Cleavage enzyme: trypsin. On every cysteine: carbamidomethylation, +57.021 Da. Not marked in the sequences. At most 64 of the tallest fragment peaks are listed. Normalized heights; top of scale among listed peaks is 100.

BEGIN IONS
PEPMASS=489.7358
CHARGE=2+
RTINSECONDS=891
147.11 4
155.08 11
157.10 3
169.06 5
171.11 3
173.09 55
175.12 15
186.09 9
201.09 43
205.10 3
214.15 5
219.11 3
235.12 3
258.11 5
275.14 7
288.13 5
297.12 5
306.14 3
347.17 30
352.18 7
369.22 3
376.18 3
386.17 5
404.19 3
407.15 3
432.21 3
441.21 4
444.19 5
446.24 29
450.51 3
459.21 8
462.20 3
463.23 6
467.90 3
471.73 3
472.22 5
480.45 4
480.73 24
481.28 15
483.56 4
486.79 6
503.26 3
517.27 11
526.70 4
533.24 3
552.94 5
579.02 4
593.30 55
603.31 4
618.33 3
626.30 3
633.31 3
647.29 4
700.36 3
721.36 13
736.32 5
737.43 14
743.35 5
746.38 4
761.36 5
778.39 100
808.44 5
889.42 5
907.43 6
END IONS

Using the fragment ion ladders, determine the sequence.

The precursor sits at m/z 489.7358 with charge 2+, so the neutral mass is 977.457 Da.

Beginning at water plus a proton (19.018), read the y ions from the C-terminus:
y1 175.12: +156.10 = R
y3 347.17: +172.05 = a gap consistent with D + G
y4 446.24: +99.07 = V
y5 593.30: +147.06 = F
y6 721.36: +128.06 = Q
y7 778.39: +57.03 = G
y8 907.43: +129.04 = E
How far from the last y ion to MH+? 71.03 = A

Stepping through the b ions from the N-terminus, beginning from a proton (1.007):
b2 201.09: +200.08 = a gap consistent with A + E
b3 258.11: +57.02 = G
b4 386.17: +128.06 = Q
b5 533.24: +147.07 = F

From these steps alone: AEGQFV(172.05 Da)R.

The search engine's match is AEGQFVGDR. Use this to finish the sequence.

172.05 Da is GD, whose residues add up to 172.048.
Its calculated mass is 977.457 Da, and the precursor gives 977.457.

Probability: 99%
Ions assigned: 175.12 y1, 347.17 y3, 446.24 y4, 593.30 y5, 721.36 y6, 778.39 y7, 907.43 y8, 201.09 b2, 258.11 b3, 386.17 b4, 533.24 b5, 352.18 y6-H2O(2+), 761.36 y7-NH3, 889.42 y8-H2O, 173.09 a2, 480.73 prec-H2O(2+), 157.10 internal-VG, 186.09 internal-GQ, 462.20 internal-EGQF